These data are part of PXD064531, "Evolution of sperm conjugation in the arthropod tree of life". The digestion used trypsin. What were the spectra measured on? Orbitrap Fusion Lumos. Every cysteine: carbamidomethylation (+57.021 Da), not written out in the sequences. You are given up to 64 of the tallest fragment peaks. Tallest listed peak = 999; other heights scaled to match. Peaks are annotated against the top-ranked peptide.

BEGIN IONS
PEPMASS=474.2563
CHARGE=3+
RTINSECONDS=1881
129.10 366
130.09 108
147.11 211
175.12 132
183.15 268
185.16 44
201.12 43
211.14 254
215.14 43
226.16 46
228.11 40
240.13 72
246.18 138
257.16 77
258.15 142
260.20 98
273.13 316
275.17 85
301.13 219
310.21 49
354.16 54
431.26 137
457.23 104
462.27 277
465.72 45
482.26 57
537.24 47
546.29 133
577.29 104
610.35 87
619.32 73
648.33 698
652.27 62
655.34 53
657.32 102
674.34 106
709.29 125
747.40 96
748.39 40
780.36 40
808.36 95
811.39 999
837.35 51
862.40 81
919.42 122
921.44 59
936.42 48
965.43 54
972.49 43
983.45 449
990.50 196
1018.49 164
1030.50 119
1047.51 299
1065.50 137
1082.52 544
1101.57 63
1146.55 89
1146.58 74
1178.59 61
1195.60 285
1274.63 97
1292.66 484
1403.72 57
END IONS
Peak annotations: 147.11: y1, 275.17: y2, 431.26: y4, 546.29: y5, 674.34: y6, 811.39: y7, 983.45: y9, 1082.52: y10, 1195.60: y11, 1292.66: y12, 226.16: b2, 610.35: b6, 990.50: b9, 1047.51: b10, 1146.58: b11, 1274.63: b12, 129.10: y1-H2O, 130.09: y1-NH3, 257.16: y2-H2O, 258.15: y2-NH3, 657.32: y6-NH3, 965.43: y9-H2O, 1065.50: y10-NH3, 1178.59: y11-NH3, 211.14: b4-NH3++, 972.49: b9-H2O, 1030.50: b10-NH3, 310.21: PLV internal, 482.26: PLVGD internal, 619.32: PLVGDH internal
Peptide matches:
1) KPLVGDHQN[Deamidated]GVQK | 0.99
PTMs: deamidation on N9; Calculated mass: 1419.7470 Da; Precursor mass error: +0.0 ppm; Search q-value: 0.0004; Residues the ladder does not order: G5-D6